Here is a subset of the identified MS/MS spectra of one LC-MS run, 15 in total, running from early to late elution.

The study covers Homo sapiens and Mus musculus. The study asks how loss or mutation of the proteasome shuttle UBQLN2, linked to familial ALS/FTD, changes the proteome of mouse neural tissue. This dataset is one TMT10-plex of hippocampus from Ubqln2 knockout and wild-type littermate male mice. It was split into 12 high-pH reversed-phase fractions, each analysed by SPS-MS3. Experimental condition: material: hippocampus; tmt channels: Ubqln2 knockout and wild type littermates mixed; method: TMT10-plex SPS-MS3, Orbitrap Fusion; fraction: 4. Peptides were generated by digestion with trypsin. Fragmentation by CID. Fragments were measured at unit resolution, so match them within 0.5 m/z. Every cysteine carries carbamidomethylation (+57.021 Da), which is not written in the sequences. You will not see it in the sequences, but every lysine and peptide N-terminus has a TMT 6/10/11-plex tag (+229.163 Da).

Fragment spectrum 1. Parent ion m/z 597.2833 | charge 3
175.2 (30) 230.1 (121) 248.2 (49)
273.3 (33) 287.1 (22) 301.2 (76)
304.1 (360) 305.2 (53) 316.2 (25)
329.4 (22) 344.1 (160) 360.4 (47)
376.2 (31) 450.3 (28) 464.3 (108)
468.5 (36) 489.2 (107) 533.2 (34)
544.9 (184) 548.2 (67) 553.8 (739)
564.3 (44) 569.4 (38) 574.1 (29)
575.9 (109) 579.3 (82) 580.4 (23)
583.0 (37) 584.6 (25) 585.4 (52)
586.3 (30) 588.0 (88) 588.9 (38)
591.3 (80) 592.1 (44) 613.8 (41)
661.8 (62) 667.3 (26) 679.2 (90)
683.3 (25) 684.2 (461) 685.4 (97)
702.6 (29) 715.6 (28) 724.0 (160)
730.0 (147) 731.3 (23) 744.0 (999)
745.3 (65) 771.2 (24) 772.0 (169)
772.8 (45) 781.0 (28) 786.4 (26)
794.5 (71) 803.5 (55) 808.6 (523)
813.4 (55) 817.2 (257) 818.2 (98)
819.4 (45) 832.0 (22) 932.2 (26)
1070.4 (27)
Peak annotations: 175.2 -> y(1), 304.1 -> y(2), 564.3 -> y(4), 489.2 -> y(7)^2, 553.8 -> y(8)^2, 724.0 -> y(11)^2, 344.1 -> b(1), 569.4 -> b(3), 684.2 -> b(4), 813.4 -> b(5), 1070.4 -> b(7), 613.8 -> b(8)^2, 679.2 -> b(9)^2, 744.0 -> b(10)^2, 808.6 -> b(11)^2, 287.1 -> y(2)-NH3, 544.9 -> y(8)-H2O^2, 316.2 -> a(1), 685.4 -> b(4) 13C
Candidate peptides:
* NPQDEQERMEER | almost certain, 99%
Backbone bonds with an ion: 9 of 11; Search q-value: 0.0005; Stretches of unproven order: P2-Q3, Q6-E7

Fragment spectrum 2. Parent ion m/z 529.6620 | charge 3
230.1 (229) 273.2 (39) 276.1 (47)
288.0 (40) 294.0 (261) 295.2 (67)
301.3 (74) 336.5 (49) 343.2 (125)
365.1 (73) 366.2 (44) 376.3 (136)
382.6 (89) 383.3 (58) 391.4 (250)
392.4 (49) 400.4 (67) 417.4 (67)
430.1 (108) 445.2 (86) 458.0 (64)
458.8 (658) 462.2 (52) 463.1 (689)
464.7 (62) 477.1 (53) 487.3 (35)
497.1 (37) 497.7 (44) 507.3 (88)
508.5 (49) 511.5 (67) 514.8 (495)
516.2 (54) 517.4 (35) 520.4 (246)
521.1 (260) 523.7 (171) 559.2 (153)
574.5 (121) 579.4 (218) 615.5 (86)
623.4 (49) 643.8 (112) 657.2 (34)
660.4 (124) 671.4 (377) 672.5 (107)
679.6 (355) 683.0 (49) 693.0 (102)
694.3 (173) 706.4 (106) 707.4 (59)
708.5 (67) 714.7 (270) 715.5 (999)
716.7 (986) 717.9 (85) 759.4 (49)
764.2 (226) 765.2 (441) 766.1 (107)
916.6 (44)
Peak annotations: 376.3 -> y(1), 477.1 -> y(2), 574.5 -> y(3), 671.4 -> y(4), 336.5 -> y(4)^2, 514.8 -> y(5)^2, 579.4 -> y(6)^2, 643.8 -> y(7)^2, 301.3 -> b(1), 430.1 -> b(2), 559.2 -> b(3), 916.6 -> b(4), 458.8 -> b(4)^2, 507.3 -> b(5)^2, 273.2 -> a(1), 523.7 -> precursor-H2O^3, 672.5 -> y(4) 13C
Candidate peptides:
* AEEKPPTK | almost certain, 99%
Backbone bonds with an ion: 7 of 7; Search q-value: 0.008; Stretches of unproven order: none

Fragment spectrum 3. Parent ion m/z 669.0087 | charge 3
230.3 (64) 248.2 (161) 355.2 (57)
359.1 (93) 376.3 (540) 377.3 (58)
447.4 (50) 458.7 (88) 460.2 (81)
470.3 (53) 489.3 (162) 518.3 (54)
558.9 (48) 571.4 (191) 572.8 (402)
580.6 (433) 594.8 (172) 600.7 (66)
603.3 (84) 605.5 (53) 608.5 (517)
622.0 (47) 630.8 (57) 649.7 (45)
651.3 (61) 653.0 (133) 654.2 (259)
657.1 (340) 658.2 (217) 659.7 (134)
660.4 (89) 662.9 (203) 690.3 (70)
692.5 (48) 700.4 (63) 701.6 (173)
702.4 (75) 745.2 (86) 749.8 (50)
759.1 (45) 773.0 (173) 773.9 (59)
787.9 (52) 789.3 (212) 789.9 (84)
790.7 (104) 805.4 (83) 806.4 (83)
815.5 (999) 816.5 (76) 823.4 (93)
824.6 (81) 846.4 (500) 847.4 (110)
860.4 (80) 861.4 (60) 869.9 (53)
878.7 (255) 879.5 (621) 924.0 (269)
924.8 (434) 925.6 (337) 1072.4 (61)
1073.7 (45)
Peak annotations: 376.3 -> y(1), 489.3 -> y(2), 603.3 -> y(3), 690.3 -> y(4), 805.4 -> y(5), 580.6 -> y(8)^2, 630.8 -> y(9)^2, 745.2 -> b(4), 846.4 -> b(5), 1072.4 -> b(7), 600.7 -> b(8)^2, 701.6 -> b(10)^2, 759.1 -> b(11)^2, 815.5 -> b(12)^2, 571.4 -> y(8)-H2O^2, 622.0 -> y(9)-H2O^2, 470.3 -> b(2)-NH3, 806.4 -> b(12)-H2O^2, 377.3 -> y(1) 13C, 847.4 -> b(5) 13C
Candidate peptides:
* QEEETPEQDSNLK | almost certain, 99%
Backbone bonds with an ion: 8 of 12; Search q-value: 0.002; Stretches of unproven order: Q1-E4, P6-E7

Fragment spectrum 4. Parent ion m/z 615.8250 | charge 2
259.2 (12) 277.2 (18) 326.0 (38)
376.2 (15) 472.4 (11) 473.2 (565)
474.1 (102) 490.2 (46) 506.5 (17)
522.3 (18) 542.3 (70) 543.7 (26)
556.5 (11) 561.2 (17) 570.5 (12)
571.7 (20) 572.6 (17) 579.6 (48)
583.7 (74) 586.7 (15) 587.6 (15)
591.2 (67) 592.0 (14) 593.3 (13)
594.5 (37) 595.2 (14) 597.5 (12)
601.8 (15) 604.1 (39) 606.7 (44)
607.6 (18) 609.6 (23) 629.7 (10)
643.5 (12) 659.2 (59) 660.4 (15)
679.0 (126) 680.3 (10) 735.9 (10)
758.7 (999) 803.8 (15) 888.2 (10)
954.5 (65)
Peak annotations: 758.7 -> y(7), 659.2 -> b(4), 954.5 -> b(7), 542.3 -> b(3)-H2O, 473.2 -> y(4) or b(2), 660.4 -> b(4) 13C
Candidate peptides:
* ENSVVPVEE | highly likely, 95%
Backbone bonds with an ion: 3 of 8; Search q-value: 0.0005; Stretches of unproven order: E1-N2, S3-V4, V5-V7

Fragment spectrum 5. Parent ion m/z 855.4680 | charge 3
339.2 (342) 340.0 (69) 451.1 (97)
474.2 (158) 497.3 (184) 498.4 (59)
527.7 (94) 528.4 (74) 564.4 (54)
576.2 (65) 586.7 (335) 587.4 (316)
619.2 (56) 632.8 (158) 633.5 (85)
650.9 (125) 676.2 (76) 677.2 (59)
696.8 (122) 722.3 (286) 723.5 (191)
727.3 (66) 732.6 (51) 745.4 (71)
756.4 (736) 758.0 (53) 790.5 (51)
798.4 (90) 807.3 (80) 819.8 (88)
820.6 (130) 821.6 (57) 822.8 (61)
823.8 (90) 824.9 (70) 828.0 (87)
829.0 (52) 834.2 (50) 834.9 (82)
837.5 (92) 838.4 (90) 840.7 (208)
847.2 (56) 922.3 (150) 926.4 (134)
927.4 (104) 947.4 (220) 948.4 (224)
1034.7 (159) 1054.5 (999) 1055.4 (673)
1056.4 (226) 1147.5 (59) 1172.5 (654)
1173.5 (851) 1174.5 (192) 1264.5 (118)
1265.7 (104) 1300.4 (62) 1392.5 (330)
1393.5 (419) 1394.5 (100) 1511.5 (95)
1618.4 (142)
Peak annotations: 497.3 -> y(4), 722.3 -> y(6), 947.4 -> y(8), 474.2 -> y(8)^2, 1172.5 -> y(10), 586.7 -> y(10)^2, 650.9 -> y(11)^2, 756.4 -> y(13)^2, 819.8 -> y(14)^2, 727.3 -> b(4), 798.4 -> b(5), 926.4 -> b(6), 1054.5 -> b(7), 527.7 -> b(7)^2, 576.2 -> b(8)^2, 1264.5 -> b(9), 632.8 -> b(9)^2, 696.8 -> b(10)^2, 745.4 -> b(11)^2, 922.3 -> b(14)^2, 1034.7 -> b(16)^2, 1147.5 -> b(18)^2, 498.4 -> y(4) 13C, 1055.4 -> b(7) 13C
Candidate peptides:
* LQQQAQQPLQPQPQPQPQPR | highly likely, 90%
Backbone bonds with an ion: 12 of 19; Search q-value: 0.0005; Stretches of unproven order: L1-Q4, P13-Q14, P15-Q16, P17-Q18, P19-R20

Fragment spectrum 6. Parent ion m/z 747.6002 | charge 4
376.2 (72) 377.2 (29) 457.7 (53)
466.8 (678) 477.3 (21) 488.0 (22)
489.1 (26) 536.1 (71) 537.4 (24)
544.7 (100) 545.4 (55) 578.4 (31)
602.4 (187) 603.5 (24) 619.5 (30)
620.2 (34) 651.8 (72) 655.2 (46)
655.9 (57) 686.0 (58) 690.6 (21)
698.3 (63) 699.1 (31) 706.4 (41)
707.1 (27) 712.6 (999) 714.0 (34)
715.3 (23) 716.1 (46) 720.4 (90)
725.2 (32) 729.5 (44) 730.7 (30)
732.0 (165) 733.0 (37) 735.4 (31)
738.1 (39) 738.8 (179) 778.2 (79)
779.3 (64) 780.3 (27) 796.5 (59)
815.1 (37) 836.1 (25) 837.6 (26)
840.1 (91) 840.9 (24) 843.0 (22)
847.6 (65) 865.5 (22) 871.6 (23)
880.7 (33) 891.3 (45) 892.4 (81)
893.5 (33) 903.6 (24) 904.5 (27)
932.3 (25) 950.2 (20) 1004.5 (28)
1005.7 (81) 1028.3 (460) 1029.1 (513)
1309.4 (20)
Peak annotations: 376.2 -> y(1), 477.3 -> y(2), 578.4 -> y(3), 466.8 -> y(6)^2, 544.7 -> y(7)^2, 602.4 -> y(8)^2, 732.0 -> y(10)^2, 796.5 -> y(11)^2, 840.1 -> y(12)^2, 1028.3 -> b(16)^2, 720.4 -> y(4)-H2O
Candidate peptides:
* EDSQFSEEGASECVDRPPCTTK | almost certain, 99%
Backbone bonds with an ion: 9 of 21; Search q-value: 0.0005; Stretches of unproven order: E1-A10, C13-V14, P17-C19

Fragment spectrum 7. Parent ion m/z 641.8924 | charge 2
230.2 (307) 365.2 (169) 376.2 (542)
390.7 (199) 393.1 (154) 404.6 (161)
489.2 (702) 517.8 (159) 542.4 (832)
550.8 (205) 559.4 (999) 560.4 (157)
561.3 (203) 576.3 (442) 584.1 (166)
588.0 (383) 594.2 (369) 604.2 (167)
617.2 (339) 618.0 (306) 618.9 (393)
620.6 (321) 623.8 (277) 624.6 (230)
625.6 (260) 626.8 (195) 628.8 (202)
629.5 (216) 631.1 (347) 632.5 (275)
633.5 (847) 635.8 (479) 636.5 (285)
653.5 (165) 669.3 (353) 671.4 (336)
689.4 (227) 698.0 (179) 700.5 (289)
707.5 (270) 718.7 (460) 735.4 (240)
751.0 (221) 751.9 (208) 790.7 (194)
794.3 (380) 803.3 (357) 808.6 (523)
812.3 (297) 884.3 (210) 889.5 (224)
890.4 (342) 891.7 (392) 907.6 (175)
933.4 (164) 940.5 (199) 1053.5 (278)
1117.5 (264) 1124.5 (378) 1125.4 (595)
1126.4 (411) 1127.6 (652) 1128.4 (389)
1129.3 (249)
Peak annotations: 376.2 -> y(1), 489.2 -> y(2), 576.3 -> y(3), 689.4 -> y(4), 803.3 -> y(5), 890.4 -> y(6), 393.1 -> b(1), 594.2 -> b(3), 794.3 -> b(5), 889.5 -> b(6)-H2O, 365.2 -> a(1)
Candidate peptides:
* YSNLSLK | almost certain, 99%
Backbone bonds with an ion: 6 of 6; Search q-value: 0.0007; Stretches of unproven order: none

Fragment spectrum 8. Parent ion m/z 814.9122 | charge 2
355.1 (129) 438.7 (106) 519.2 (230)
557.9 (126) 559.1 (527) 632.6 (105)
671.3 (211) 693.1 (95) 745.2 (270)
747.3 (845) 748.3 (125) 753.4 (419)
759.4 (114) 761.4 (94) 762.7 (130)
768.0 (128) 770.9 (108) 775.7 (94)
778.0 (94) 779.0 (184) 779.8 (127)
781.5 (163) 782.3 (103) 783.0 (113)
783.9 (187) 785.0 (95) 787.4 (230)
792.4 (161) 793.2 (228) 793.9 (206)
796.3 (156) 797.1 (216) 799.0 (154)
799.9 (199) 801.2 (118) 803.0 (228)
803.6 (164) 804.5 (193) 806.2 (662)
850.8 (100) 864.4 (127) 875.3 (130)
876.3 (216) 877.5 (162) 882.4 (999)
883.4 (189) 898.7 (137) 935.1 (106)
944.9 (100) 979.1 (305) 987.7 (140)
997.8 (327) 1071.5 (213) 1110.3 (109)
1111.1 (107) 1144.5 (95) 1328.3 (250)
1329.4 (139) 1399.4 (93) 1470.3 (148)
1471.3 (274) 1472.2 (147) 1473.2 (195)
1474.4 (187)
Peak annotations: 753.4 -> y(7), 882.4 -> y(8), 519.2 -> b(3), 747.3 -> b(5), 876.3 -> b(6), 806.2 -> precursor-H2O^2, 748.3 -> b(5) 13C, 883.4 -> y(8) 13C
Candidate peptides:
* ASMLDESSLYGAR | highly likely, 90%
Backbone bonds with an ion: 3 of 12; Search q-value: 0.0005; Stretches of unproven order: A1-M3, L4-D5, S7-R13

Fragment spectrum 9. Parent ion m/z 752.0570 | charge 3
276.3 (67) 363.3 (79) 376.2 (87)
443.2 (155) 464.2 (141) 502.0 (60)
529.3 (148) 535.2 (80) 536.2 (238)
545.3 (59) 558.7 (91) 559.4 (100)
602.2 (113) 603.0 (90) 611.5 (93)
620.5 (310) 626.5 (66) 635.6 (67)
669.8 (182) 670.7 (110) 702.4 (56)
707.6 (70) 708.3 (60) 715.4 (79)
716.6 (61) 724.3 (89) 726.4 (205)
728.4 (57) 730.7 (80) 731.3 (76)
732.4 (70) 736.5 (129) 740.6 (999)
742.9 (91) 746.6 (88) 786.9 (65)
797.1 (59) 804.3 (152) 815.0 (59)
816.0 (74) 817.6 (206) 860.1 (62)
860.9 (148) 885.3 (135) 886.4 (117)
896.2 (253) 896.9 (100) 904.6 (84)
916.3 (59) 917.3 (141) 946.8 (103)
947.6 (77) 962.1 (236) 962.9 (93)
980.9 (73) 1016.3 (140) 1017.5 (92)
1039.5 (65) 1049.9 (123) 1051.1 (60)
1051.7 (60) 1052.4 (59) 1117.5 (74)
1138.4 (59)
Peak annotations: 276.3 -> y(2), 363.3 -> y(3), 464.2 -> y(4), 535.2 -> y(5), 1138.4 -> y(11), 626.5 -> y(12)^2, 545.3 -> b(3), 904.6 -> b(7), 602.2 -> b(10)^2, 724.3 -> b(13)^2, 804.3 -> b(14)^2, 896.2 -> b(16)^2, 946.8 -> b(17)^2
Candidate peptides:
* TLTSSGQVISGDACIATSTR | almost certain, 99%
Backbone bonds with an ion: 11 of 19; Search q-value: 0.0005; Stretches of unproven order: T1-T3, S4-Q7, G11-A13, T19-R20

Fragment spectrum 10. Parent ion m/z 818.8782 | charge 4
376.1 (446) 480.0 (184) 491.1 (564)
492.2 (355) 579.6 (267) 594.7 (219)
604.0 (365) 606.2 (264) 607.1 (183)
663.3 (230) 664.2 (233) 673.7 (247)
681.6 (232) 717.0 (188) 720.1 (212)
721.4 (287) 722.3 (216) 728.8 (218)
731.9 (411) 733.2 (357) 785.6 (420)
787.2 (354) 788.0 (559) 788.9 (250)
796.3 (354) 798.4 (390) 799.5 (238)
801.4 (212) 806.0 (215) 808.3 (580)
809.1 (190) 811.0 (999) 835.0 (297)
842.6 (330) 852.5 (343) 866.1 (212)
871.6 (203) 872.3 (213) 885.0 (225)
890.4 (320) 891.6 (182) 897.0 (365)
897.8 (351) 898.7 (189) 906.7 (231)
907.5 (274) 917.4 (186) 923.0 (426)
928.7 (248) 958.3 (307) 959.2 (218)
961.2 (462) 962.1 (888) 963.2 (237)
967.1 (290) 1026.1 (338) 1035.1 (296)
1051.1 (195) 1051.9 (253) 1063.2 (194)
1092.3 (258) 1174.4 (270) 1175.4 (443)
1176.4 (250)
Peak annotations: 376.1 -> y(1), 491.1 -> y(2), 606.2 -> y(3), 663.3 -> y(4), 720.1 -> y(5), 1092.3 -> y(8), 906.7 -> y(15)^2, 958.3 -> b(7), 1174.4 -> b(9), 959.2 -> b(7) 13C
Candidate peptides:
* AVNVSEESEWTENSFQGGQEDGGDDK | highly likely, 90%
Backbone bonds with an ion: 9 of 25; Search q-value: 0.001; Stretches of unproven order: A1-E7, S8-E9, W10-T11, E12-G18, Q19-D21

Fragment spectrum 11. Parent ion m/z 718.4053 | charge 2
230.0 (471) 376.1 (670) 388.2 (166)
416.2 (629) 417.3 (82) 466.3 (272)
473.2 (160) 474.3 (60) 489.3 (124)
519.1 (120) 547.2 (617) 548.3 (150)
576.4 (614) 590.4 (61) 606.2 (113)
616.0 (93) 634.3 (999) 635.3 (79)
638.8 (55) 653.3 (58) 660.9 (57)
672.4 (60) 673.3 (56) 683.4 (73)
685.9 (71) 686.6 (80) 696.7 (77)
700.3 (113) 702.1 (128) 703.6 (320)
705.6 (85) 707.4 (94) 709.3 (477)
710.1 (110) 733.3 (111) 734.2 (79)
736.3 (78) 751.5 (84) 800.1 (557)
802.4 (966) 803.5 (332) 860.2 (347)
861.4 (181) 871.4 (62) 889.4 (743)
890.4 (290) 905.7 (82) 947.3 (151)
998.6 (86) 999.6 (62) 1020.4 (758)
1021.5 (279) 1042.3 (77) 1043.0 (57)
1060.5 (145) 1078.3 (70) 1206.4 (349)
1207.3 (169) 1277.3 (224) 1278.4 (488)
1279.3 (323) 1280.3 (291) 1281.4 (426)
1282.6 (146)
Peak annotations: 376.1 -> y(1), 489.3 -> y(2), 576.4 -> y(3), 705.6 -> y(4), 802.4 -> y(5), 889.4 -> y(6), 1020.4 -> y(7), 416.2 -> b(1), 547.2 -> b(2), 634.3 -> b(3), 860.2 -> b(5), 947.3 -> b(6), 1060.5 -> b(7), 871.4 -> y(6)-H2O, 616.0 -> b(3)-H2O, 1042.3 -> b(7)-H2O, 388.2 -> a(1), 519.1 -> a(2), 606.2 -> a(3), 709.3 -> precursor-H2O^2, 417.3 -> b(1) 13C, 548.3 -> b(2) 13C, 635.3 -> b(3) 13C, 803.5 -> y(5) 13C, 861.4 -> b(5) 13C, 890.4 -> y(6) 13C, 1021.5 -> y(7) 13C
Candidate peptides:
* WMSPESLK | almost certain, 99%
Backbone bonds with an ion: 7 of 7; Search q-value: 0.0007; Stretches of unproven order: none

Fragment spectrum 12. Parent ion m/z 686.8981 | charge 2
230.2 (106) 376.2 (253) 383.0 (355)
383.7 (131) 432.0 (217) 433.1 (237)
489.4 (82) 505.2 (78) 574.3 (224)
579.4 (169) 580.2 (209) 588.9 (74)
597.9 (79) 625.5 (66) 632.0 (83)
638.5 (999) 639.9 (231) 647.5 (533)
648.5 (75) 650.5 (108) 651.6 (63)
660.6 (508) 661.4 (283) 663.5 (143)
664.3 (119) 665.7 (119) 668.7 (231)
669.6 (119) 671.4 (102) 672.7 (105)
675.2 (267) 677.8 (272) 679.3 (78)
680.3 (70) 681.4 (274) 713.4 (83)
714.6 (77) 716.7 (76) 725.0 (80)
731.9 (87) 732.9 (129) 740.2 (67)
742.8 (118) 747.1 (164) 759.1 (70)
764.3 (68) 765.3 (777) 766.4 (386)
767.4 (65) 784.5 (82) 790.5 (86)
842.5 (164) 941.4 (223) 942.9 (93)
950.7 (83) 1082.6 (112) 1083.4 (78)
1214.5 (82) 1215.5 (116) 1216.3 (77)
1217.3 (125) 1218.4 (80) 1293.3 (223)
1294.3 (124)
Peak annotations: 376.2 -> y(1), 433.1 -> y(2), 580.2 -> y(3), 681.4 -> y(4), 941.4 -> y(6), 432.0 -> b(2), 579.4 -> b(3), 664.3 -> y(4)-NH3 or a(4), 677.8 -> precursor-H2O^2
Candidate peptides:
* SDFITFGK | highly likely, 90%
Backbone bonds with an ion: 6 of 7; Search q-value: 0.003; Stretches of unproven order: S1-D2

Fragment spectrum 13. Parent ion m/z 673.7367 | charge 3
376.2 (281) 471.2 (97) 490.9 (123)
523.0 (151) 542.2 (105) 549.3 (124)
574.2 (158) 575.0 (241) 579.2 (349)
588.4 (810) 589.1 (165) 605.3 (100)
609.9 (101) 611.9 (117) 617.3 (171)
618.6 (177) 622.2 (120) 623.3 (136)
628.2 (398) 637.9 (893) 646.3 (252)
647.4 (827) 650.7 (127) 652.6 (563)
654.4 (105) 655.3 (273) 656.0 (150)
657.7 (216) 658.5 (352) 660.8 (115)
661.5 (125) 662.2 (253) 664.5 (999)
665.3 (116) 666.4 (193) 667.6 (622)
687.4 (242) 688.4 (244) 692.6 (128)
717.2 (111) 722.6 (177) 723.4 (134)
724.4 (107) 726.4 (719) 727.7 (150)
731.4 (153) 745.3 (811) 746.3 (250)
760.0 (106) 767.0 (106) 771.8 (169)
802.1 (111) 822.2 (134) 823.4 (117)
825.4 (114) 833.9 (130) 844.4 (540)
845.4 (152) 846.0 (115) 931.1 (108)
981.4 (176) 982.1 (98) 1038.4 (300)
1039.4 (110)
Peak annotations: 646.3 -> y(6), 745.3 -> y(7), 844.4 -> y(8), 981.4 -> y(9), 647.4 -> y(13)^2, 471.2 -> b(2), 542.2 -> b(3), 655.3 -> b(4), 726.4 -> b(5), 1038.4 -> b(9), 588.4 -> b(10)^2, 637.9 -> b(11)^2, 687.4 -> b(12)^2, 579.2 -> b(10)-H2O^2, 667.6 -> precursor-H2O^3, 746.3 -> y(7) 13C, 845.4 -> y(8) 13C, 1039.4 -> b(9) 13C
Candidate peptides:
* QLALAPGGTHVVALVSTR | almost certain, 99%
Backbone bonds with an ion: 8 of 17; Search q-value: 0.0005; Stretches of unproven order: Q1-L2, P6-T9, A13-R18

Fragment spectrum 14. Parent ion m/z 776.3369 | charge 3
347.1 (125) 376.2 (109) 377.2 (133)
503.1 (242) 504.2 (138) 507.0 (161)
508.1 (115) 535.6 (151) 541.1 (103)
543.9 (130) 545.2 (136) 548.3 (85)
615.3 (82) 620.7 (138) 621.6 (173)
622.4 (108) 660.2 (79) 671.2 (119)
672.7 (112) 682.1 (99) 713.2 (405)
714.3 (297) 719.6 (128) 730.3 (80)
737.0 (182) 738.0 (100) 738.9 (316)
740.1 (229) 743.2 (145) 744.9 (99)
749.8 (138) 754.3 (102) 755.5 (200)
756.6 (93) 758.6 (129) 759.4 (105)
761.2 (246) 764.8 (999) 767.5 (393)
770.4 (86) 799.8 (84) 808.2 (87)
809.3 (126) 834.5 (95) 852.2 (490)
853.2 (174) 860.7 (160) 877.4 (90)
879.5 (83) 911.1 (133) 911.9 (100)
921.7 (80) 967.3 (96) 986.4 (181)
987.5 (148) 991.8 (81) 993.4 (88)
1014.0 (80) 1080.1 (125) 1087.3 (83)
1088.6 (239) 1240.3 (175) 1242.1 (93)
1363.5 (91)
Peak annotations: 347.1 -> y(3), 507.0 -> y(4), 737.0 -> y(6), 852.2 -> y(7), 1240.3 -> y(10), 620.7 -> y(10)^2, 671.2 -> y(11)^2, 764.8 -> y(12)^2, 808.2 -> y(13)^2, 503.1 -> b(2), 713.2 -> b(4), 986.4 -> b(6), 911.1 -> b(13)^2, 615.3 -> b(8)-H2O^2, 672.7 -> b(9)-H2O^2, 770.4 -> precursor-H2O^3, 738.0 -> y(6) 13C
Candidate peptides:
* CIPISWTCDLDDDCGDR | almost certain, 99%
Backbone bonds with an ion: 9 of 16; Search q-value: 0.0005; Stretches of unproven order: C1-I2, P3-I4, C8-L10, G15-R17

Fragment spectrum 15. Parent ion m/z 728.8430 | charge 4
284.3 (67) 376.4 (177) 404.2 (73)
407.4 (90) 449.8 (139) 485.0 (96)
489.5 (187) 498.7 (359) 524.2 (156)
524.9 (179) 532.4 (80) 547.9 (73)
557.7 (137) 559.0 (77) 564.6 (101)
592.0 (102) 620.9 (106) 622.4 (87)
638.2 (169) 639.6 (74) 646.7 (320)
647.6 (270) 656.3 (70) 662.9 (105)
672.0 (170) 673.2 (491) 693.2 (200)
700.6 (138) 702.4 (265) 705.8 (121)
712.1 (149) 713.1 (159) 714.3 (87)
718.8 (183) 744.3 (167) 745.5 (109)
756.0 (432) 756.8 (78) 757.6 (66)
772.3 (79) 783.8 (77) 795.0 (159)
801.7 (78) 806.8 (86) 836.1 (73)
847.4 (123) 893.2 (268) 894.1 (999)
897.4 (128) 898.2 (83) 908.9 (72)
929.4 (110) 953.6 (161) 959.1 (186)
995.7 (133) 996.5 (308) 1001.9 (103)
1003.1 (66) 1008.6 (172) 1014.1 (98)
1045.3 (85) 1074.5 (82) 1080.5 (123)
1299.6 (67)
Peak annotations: 646.7 -> y(11)^2, 756.0 -> y(13)^2, 836.1 -> y(14)^2, 959.1 -> y(16)^2, 1008.6 -> y(17)^2, 897.4 -> b(5), 996.5 -> b(6), 898.2 -> b(5) 13C
Candidate peptides:
* DYIFEVMDCSMPLIGEHQVEDR | highly likely, 90%
Backbone bonds with an ion: 5 of 21; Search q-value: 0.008; Stretches of unproven order: D1-E5, M7-D8, S10-M11, P12-R22